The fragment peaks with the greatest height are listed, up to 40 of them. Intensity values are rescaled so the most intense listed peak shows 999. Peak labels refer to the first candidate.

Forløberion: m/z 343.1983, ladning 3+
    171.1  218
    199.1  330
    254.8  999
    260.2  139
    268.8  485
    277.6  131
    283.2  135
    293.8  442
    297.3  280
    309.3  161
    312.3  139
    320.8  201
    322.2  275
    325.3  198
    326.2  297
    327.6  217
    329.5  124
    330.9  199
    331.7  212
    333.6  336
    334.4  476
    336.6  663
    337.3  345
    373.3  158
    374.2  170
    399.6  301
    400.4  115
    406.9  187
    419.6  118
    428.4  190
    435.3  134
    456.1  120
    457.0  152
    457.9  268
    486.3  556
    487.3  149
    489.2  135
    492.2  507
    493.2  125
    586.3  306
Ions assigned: 322.2 y2 | 435.3 y3 | 492.2 y4 | 457.9 y7(2+) | 268.8 b4(2+) | 297.3 b5(2+) | 493.2 y4 M+1
Leading candidate: LREHGLFR
ID confidence: confident, 99%
Modifications: none; Formula: C46H74N16O11; Calculated mass: 1026.5723 Da; Matched intensity: 19%; Measured neutral mass: 1026.573 Da; Residues the ladder does not order: R2-H4, F7-R8

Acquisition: Sample from Magallana gigas. Sample details: material: gill mitochondria; extract: phosphoprotein-enriched mitochondrial proteins. Cleavage enzyme: trypsin. Low-resolution MS/MS; allow 0.5 m/z on fragment masses.